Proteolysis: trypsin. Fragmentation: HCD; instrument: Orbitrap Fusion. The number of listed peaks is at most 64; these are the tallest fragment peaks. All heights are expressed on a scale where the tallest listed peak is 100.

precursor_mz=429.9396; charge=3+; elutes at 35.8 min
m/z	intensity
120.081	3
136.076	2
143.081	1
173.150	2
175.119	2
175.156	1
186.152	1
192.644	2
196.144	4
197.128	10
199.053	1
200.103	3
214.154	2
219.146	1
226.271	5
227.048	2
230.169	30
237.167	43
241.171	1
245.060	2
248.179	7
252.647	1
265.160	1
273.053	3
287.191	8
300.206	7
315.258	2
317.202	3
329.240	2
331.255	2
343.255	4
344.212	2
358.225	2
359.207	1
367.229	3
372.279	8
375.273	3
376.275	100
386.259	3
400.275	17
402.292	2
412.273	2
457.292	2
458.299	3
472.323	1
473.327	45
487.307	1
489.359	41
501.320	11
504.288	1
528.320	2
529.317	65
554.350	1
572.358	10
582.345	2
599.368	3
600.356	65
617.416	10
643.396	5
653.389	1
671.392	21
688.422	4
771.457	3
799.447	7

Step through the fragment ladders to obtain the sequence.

Neutral mass 1286.797 Da (precursor m/z 429.9396, 3+).

Beginning at water plus a proton (19.018), read the y ions from the C-terminus:
y1 376.275: +357.257 = K(+229.16)
y2 489.359: +113.084 = L/I
y3 617.416: +128.057 = Q
From the end of the y ladder to the whole peptide (MH+): 670.39 = a gap, left open

For the b series, read from the N-terminus and start from a proton (1.007):
b1 287.191: +286.184 = G with the terminal +229.16
b2 400.275: +113.084 = L/I
b3 529.317: +129.042 = E
b4 600.356: +71.039 = A
b5 671.392: +71.036 = A
b6 799.447: +128.055 = Q
Step from the last b ion to MH+ less water: 470.35 = perhaps K(+229.16) + L/I (order unknown)

The matched peptide is [+229.1629]-GLEAAQIK[+229.1629], calculated mass 1286.796 Da. Note that the steps do not separate L from I.

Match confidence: 0.99
Annotated peaks:
376.28: y1
489.36: y2
617.42: y3
287.19: b1
400.28: b2
529.32: b3
600.36: b4
671.39: b5
799.45: b6
582.35: b4-H2O
372.28: a2
572.36: a4
643.40: a5
771.46: a6
143.08: int. AA
200.10: int. AQ
230.17: cleaved tag